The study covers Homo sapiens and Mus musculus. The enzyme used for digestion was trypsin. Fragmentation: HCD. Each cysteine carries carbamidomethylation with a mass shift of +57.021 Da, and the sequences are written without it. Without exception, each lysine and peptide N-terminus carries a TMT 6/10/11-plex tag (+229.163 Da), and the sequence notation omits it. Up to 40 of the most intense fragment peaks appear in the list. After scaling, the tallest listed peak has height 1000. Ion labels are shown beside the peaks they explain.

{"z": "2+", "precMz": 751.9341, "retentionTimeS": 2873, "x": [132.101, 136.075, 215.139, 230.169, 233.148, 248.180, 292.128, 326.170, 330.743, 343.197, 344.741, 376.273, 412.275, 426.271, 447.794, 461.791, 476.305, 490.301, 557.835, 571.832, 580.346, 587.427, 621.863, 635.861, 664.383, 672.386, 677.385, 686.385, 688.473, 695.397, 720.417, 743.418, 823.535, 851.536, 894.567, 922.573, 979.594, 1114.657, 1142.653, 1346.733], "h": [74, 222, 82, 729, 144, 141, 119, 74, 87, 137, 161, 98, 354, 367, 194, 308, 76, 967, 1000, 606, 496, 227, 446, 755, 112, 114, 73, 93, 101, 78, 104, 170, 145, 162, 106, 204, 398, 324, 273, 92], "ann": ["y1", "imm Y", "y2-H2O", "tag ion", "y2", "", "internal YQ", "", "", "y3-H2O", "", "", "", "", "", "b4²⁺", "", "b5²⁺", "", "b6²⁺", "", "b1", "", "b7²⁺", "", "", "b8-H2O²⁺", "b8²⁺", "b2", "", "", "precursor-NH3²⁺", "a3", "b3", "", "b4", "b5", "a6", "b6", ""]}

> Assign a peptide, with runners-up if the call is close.
* KTYAGYQTL | almost certain, 99%

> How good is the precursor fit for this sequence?
m/z (calc) = 751.9346; error = -0.7 ppm.

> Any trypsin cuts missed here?
Total missed: 1 (after K1).